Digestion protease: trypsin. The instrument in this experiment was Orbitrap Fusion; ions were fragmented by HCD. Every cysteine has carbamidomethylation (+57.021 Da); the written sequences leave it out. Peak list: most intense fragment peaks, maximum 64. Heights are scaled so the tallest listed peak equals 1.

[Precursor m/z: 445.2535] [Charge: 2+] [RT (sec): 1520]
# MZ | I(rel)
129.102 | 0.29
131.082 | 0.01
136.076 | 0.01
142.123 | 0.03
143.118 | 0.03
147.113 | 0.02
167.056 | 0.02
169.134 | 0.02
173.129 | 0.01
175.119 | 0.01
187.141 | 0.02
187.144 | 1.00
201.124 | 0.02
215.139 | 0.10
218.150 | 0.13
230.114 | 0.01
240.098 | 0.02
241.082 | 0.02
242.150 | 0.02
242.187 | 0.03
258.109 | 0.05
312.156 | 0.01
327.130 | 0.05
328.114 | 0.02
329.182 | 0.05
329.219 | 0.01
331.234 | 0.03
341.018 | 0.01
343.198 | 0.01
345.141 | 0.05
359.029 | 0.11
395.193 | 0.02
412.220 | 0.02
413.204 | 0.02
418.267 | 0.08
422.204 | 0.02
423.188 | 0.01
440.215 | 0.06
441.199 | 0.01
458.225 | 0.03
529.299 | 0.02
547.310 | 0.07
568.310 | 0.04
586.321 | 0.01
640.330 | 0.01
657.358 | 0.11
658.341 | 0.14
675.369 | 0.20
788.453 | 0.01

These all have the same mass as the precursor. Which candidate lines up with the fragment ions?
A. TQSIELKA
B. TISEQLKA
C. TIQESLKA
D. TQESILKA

TIQESLKA, candidate C. How many b and y ions match? 4 for A, 5 for B, 8 for C and 4 for D.

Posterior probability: 99%
Peak assignments: 187.144: a2, 201.124: y2-NH3, 215.139: b2, 218.150: y2, 230.114: QE-CO internal, 240.098: QE-H2O internal, 242.150: IQ internal, 242.187: LK internal, 258.109: QE internal, 327.130: QES-H2O internal, 329.182: y6-H2O++, 329.219: SLK internal, 331.234: y3, 343.198: b3, 345.141: QES internal, 418.267: y4, 458.225: IQES internal, 529.299: y5-H2O, 547.310: y5, 657.358: y6-H2O, 658.341: y6-NH3, 675.369: y6, 788.453: y7